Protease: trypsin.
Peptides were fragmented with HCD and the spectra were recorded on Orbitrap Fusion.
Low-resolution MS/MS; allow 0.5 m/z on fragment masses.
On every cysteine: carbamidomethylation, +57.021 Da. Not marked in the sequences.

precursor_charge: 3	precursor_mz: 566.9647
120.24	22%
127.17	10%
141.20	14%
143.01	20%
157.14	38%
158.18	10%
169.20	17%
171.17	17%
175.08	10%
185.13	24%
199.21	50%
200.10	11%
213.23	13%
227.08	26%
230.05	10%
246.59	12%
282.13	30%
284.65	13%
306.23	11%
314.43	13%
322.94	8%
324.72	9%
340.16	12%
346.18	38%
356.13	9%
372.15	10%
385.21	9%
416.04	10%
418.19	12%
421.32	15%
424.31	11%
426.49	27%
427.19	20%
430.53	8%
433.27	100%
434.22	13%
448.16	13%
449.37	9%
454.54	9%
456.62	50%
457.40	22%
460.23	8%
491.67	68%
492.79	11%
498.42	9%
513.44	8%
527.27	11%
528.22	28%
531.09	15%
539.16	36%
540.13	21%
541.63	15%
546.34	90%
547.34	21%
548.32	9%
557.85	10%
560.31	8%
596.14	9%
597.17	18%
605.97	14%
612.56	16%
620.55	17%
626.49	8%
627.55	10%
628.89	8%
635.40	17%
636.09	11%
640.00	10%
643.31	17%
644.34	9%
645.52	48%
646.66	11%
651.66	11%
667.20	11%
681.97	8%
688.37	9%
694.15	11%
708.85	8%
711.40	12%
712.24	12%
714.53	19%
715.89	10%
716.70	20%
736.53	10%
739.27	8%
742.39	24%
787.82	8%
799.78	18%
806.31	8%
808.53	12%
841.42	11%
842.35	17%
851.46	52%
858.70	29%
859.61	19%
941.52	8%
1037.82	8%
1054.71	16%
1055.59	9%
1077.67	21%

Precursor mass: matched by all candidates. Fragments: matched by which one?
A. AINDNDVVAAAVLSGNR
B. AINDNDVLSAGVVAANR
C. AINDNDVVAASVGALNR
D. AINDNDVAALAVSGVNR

The answer is AINDNDVVAAAVLSGNR, option A. b and y ions that find a matching peak: 15 for A, 6 for B, 10 for C and 5 for D.

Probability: 0.99
Matched peaks:
| m/z | ion |
|---|---|
| 157.14 | a2 or y1-H2O |
| 175.08 | y1 |
| 185.13 | b2 |
| 346.18 | y3 |
| 433.27 | y4 |
| 434.22 | y4 M+1 |
| 456.62 | b9²⁺ |
| 546.34 | y5 |
| 547.34 | y5 M+1 |
| 626.49 | b6-NH3 |
| 643.31 | b6 or y13²⁺ |
| 645.52 | y6 |
| 646.66 | y6 M+1 |
| 742.39 | b7 |
| 841.42 | b8 |
| 1054.71 | b11 |
| 1055.59 | b11 M+1 |